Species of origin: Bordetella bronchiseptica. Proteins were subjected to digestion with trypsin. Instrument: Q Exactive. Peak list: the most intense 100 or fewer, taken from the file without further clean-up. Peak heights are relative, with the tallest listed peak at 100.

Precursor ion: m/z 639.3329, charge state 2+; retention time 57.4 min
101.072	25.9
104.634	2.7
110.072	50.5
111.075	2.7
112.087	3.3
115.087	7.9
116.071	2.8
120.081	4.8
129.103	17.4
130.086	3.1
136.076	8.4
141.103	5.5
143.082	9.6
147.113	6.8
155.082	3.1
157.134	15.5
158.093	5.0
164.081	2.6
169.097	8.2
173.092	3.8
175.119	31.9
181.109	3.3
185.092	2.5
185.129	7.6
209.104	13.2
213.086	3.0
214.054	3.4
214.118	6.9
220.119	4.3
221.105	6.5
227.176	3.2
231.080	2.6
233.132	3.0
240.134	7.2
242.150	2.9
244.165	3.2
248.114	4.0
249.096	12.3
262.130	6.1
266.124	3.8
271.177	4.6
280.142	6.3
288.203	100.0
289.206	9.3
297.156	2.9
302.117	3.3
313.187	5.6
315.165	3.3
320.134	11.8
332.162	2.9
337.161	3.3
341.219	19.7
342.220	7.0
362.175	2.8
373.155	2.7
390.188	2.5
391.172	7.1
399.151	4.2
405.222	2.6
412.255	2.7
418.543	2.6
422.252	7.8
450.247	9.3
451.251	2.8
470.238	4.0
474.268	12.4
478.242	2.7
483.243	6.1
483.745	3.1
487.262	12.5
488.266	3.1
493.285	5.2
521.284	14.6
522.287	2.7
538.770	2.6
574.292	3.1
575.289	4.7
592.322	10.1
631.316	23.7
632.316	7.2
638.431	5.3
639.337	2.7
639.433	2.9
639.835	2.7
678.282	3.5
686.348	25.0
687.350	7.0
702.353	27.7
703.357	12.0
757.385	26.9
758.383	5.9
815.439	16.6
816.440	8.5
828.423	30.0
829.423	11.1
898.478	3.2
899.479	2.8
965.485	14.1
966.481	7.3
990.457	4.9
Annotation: 175.119: y1; 288.203: y2; 474.268: y4; 686.348: y6; 757.385: y7; 828.423: y8; 965.485: y9; 483.243: y9 2+; 185.129: b2; 313.187: b3; 450.247: b4; 521.284: b5; 592.322: b6; 990.457: b10; 158.093: y1-NH3; 271.177: y2-NH3; 157.134: a2; 422.252: a4; 493.285: a5; 639.337: prec 2+; 141.103: internal AP-CO; 169.097: internal AP; 181.109: internal HA-CO; 185.092: internal PD-CO; 209.104: internal HA; 213.086: internal PD; 240.134: internal AAP; 242.150: internal LQ; 266.124: internal QH; 280.142: internal HAA; 337.161: internal QHA; 399.151: internal PDAD; 101.072: immonium Q; 110.072: immonium H; 112.087: immonium R-NH3; 111.075: immonium H isotope; 289.206: y2 isotope; 451.251: b4 isotope; 483.745: y9 2+ isotope; 522.287: b5 isotope; 639.835: prec 2+ isotope; 687.350: y6 isotope; 758.383: y7 isotope; 829.423: y8 isotope; 966.481: y9 isotope
Sequence: ALQHAAPDADIR
Estimated probability: 0.99
Precursor mass error: -0.9 ppm; Share of listed intensity explained: 61%; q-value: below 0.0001; Protein: Imidazole glycerol phosphate synthase subunit HisH (hisH, Q7WDY1); Organism: Bordetella bronchiseptica
Probable second peptide in the scan: AAATM[+15.9949]LAGSPGSAR (2+), giving 143.082: b2; 214.118: b3; 315.165: b4; 487.262: y5; 574.292: y6; 575.289: b6; 631.316: y7; 702.353: y8; 815.439: y9